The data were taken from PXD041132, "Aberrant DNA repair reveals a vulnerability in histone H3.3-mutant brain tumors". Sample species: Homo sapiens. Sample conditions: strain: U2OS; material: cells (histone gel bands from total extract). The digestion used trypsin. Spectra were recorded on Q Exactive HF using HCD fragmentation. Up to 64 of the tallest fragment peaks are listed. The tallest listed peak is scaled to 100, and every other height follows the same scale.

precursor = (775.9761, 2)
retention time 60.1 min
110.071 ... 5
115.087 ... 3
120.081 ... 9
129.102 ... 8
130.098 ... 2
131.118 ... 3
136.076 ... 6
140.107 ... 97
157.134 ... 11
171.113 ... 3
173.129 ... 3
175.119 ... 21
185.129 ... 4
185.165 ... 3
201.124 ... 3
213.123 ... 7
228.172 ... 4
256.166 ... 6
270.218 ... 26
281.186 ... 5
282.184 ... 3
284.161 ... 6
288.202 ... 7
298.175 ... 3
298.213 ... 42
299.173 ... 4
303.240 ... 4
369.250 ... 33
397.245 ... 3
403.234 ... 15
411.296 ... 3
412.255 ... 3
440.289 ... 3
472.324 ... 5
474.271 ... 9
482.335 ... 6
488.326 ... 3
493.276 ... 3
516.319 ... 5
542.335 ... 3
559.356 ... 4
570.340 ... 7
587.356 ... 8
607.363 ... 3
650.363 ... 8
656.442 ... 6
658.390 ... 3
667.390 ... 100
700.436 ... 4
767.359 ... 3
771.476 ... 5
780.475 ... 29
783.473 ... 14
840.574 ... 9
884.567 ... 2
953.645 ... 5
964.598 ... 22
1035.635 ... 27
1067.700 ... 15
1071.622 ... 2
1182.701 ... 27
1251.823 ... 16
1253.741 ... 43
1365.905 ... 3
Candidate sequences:
* LK[Propionyl]AFAK[Propionyl]LPPNALR [strong]
Mods: propionylation on K2 and propionylation on K6
Precursor mass error: +2.1 ppm
Matched intensity: 64%
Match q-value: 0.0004
Observed mass: 1549.938 Da
Order taken from the database: L1-K2, P9-A11
Peak identities:
  667.390 y6
  1253.741 y11
  298.213 b2
  369.250 b3
  780.475 y7
  1035.635 y9
  1182.701 y10
  270.218 a2
  964.598 y8
  175.119 y1
  403.234 internal-K[Propionyl]AF
  157.134 internal-AL-CO
  120.081 F immonium
  474.271 internal-K[Propionyl]AFA
  650.363 y6-NH3
  587.356 b5
  288.202 y2
  570.340 y5
  256.166 internal-K[Propionyl]A
  771.476 b6
  281.186 b2-NH3
  516.319 b4
  299.173 internal-NAL
  185.129 internal-AL
  228.172 internal-K[Propionyl]A-CO
  488.326 a4
  493.276 internal-PPNAL
  884.567 b7